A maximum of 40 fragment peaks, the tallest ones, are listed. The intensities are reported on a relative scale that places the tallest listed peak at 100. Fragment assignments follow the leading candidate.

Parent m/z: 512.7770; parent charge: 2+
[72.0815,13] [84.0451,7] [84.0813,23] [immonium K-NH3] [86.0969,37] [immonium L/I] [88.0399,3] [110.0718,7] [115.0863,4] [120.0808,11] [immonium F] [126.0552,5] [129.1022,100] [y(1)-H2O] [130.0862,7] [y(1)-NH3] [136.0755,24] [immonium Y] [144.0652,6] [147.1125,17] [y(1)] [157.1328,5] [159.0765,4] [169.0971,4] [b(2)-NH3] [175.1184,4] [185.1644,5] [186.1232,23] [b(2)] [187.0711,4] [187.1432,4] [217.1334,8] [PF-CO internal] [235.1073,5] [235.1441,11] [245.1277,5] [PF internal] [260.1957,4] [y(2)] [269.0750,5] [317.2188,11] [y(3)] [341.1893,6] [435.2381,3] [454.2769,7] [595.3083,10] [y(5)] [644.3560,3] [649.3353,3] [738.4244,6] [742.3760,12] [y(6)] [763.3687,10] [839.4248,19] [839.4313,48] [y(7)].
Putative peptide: GKPFYN(+0.98)GLK, probability 95%
Mass error: +0.5 ppm; Share of listed intensity explained: 70%; Neutral mass: 1023.539 Da

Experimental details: Species of origin: Flavobacterium johnsoniae. The digestion used trypsin. MS instrument: Q Exactive Plus. These are deconvoluted peaks, so an ion of higher charge, the precursor included, can appear at its 1+ m/z.